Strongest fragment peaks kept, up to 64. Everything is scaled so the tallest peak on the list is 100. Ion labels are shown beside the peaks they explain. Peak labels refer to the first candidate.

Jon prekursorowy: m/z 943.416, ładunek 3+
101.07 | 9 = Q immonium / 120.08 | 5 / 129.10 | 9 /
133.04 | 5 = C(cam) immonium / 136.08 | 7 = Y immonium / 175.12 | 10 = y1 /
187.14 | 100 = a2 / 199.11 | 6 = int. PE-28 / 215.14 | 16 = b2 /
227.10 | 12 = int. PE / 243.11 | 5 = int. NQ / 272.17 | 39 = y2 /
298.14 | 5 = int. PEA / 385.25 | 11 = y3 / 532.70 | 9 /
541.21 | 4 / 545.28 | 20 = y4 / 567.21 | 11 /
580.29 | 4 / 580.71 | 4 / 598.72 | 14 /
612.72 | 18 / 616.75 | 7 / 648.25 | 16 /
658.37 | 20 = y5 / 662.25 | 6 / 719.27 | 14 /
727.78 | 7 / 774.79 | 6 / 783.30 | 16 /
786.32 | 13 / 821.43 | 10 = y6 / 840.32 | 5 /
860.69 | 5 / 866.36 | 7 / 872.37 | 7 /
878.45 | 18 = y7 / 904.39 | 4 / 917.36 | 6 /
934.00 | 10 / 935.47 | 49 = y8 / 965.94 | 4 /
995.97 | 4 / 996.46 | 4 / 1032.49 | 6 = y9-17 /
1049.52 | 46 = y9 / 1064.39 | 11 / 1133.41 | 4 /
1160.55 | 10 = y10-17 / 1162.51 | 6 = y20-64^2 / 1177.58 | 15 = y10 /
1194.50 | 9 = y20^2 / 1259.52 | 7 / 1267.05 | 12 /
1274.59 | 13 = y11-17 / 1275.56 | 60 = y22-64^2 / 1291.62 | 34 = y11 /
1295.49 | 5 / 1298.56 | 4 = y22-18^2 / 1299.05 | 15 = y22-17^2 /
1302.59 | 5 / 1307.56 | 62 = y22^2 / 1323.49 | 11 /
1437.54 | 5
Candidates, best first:
1. TIPEAC(cam)RGDM(ox)MC(cam)VNQNGGYLC(cam)IPR (prob. 50%)
2. TIPEAC(cam)RGDMM(ox)C(cam)VNQNGGYLC(cam)IPR (prob. 45%)
Source protein: Fibulin-5 (FBLN5, Q9UBX5); Protein positions: 48-71; Protein's organism: Homo sapiens; Neutral mass: 2827.226 Da

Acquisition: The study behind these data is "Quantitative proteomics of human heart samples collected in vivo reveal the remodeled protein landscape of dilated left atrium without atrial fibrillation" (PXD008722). The sample comes from Homo sapiens. Sample details: material: right atrium biopsy; clinical group: mitral valve regurgitation; fraction: 11. Proteolysis: trypsin. The instrument was Q Exactive, and the fragmentation method was HCD.